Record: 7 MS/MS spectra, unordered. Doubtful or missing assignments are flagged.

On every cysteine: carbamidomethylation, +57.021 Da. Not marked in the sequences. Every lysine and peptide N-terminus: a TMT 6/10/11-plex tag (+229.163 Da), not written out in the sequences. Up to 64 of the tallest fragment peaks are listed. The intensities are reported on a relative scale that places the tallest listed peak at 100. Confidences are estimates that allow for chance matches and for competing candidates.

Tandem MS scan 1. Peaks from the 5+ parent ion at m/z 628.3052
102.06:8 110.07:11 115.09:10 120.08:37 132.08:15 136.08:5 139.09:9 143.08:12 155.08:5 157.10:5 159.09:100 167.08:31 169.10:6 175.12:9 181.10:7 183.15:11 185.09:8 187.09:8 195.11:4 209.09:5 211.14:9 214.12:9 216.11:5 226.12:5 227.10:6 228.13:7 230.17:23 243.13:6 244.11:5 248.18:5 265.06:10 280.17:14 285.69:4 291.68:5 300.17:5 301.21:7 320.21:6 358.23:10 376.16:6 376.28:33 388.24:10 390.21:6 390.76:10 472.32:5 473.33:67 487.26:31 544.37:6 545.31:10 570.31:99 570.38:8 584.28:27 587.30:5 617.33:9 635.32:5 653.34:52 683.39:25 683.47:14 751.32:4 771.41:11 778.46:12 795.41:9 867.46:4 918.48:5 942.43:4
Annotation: nothing assigned
Best hit: no confident match
Observed mass: 3136.490 Da

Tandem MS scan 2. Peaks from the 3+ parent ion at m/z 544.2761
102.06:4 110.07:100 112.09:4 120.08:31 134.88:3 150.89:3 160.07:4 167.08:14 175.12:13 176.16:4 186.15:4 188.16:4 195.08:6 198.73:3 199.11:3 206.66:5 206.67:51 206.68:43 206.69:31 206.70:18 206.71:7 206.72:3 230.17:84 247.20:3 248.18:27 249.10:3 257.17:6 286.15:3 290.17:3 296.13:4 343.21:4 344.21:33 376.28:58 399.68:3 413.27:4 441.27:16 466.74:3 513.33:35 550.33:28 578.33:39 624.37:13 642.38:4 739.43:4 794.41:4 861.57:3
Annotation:
mz,ion
376.28,y1 +K
513.33,y2 +H
257.17,y2^2
642.38,y3 +E
739.43,y4 +P
344.21,b2 +GG
441.27,b3 +P
578.33,b4 +H
624.37,y3-H2O
794.41,b6-H3PO4
413.27,a3
550.33,a4
102.06,imm(E)
110.07,imm(H)
120.08,imm(F)
230.17,whole tag
Best hit: GGPHFS[+79.9663]PEHK 99%
Observed mass: 1629.806 Da

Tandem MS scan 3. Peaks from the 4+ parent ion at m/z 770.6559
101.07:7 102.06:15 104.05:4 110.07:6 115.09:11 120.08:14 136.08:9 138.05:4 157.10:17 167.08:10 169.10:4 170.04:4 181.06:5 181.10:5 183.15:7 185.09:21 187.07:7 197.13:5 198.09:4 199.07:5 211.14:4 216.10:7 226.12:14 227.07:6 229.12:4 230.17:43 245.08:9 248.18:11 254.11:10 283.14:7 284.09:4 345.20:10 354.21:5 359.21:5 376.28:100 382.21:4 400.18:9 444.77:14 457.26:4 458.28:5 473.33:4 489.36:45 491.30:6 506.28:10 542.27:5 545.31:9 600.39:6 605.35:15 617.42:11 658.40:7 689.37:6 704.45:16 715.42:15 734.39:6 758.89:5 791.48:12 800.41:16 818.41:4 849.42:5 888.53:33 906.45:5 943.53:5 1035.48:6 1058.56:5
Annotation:
mz,ion
376.28,y1 +K
489.36,y2 +L
617.42,y3 +Q
704.45,y4 +S
791.48,y5 +S
888.53,y6 +P
444.77,y6^2
345.20,b1 +D
458.28,b2 +L
545.31,b3 +S
658.40,b4 +L
715.42,b5 +G
943.53,b7 +LD
1058.56,b8 +D
758.89,b12^2
600.39,y3-NH3
800.41,b13-H3PO4^2
157.10,internal-GV
167.08,internal-PS-H2O
183.15,internal-LP-CO
185.09,internal-PS
198.09,internal-TN-H2O
211.14,internal-LP
216.10,internal-TN
226.12,internal-PQ
229.12,internal-LD
283.14,internal-PQG
382.21,internal-PQGV
400.18,internal-PSSQ
101.07,imm(Q)
230.17,whole tag
Best hit: DLSLGLDDSRTNT[+79.9663]PQGVLPSSQLK 80%; alternatively DLSLGLDDS[+79.9663]RTNTPQGVLPSSQLK 10%; alternatively DLSLGLDDSRT[+79.9663]NTPQGVLPSSQLK 5%
Observed mass: 3078.594 Da

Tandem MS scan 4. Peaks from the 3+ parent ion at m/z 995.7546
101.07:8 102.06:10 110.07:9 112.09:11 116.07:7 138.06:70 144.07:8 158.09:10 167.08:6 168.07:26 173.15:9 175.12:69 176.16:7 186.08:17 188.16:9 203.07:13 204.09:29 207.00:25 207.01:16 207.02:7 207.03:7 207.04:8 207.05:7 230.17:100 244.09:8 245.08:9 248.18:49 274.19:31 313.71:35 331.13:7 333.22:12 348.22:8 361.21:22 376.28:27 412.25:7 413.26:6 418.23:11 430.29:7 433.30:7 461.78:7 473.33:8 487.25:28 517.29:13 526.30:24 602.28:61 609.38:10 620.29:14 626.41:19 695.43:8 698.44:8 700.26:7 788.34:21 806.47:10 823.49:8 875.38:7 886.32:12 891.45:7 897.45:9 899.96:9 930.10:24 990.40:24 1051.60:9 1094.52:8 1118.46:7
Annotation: nothing assigned
Best hit: no reliable match
Observed mass: 2984.242 Da

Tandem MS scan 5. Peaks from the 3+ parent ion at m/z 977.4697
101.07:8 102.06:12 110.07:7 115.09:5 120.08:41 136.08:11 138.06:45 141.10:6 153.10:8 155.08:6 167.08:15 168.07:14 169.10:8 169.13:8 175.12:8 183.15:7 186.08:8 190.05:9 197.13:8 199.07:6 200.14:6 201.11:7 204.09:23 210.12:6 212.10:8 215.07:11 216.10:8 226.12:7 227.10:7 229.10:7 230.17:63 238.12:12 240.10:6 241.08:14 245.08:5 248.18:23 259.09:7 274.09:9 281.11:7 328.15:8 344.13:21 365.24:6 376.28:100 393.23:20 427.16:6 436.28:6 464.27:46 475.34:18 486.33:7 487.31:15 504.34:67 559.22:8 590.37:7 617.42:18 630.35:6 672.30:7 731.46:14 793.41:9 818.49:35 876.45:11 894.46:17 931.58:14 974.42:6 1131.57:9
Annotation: nothing assigned
Best hit: no confident match
Observed mass: 2929.387 Da

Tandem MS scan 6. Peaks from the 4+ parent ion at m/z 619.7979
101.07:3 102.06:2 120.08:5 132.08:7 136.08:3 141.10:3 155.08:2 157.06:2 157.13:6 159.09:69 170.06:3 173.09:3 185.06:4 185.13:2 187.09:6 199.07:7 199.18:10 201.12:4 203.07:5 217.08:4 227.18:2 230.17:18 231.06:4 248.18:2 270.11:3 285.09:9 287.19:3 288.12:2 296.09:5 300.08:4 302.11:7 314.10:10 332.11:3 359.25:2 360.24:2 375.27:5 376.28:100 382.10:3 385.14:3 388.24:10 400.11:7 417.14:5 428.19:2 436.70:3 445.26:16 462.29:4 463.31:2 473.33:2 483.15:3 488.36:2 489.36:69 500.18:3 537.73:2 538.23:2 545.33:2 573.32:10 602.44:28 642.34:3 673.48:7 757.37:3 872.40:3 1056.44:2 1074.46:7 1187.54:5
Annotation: nothing assigned
Best hit: unassigned
Observed mass: 2475.162 Da

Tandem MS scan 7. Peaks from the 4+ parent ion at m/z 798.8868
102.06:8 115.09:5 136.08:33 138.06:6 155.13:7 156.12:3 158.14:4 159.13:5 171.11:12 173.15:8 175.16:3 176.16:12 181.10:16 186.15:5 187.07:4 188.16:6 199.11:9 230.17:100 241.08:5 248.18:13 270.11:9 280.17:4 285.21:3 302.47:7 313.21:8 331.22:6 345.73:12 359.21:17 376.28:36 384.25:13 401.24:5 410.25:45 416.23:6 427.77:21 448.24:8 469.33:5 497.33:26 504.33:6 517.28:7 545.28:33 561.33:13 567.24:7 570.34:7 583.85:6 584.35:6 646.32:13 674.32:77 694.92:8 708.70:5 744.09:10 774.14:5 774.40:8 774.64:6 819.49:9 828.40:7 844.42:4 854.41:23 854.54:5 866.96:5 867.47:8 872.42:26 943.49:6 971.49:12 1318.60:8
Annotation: nothing assigned
Best hit: unidentified
Observed mass: 3191.518 Da

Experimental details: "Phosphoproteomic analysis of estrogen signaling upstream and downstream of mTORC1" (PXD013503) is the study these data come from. The sample under study is from Homo sapiens. The mass spectrometer used for acquisition was Q Exactive.